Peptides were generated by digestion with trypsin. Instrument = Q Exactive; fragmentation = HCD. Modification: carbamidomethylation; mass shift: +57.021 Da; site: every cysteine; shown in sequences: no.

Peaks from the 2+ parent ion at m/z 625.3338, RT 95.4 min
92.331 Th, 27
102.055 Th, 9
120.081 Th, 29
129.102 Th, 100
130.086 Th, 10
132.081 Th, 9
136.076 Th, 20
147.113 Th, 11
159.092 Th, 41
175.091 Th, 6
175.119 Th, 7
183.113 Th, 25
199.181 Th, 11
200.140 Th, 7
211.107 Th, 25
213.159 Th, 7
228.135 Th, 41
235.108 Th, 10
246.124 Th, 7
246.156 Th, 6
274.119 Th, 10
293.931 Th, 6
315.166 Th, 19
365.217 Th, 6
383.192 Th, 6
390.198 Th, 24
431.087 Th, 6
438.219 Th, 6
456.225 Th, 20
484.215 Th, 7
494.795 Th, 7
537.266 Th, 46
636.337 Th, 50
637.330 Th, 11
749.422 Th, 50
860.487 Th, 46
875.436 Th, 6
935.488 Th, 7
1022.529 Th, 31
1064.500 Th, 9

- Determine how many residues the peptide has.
  10 residues in total.

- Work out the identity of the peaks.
  147.113 -> y1 +K, 390.198 -> y3 +NE, 537.266 -> y4 +F, 636.337 -> y5 +V, 749.422 -> y6 +I, 1022.529 -> y8 +SW, 228.135 -> b2 +LN, 315.166 -> b3 +S, 129.102 -> y1-H2O, 130.086 -> y1-NH3, 211.107 -> b2-NH3, 484.215 -> b4-NH3, 200.140 -> a2, 213.159 -> internal-IV, 246.124 -> internal-SW-CO, 274.119 -> internal-SW, 102.055 -> immonium E, 120.081 -> immonium F, 159.092 -> immonium W

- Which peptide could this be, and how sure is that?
  1) LNSWIVFNEK (confidence 99%)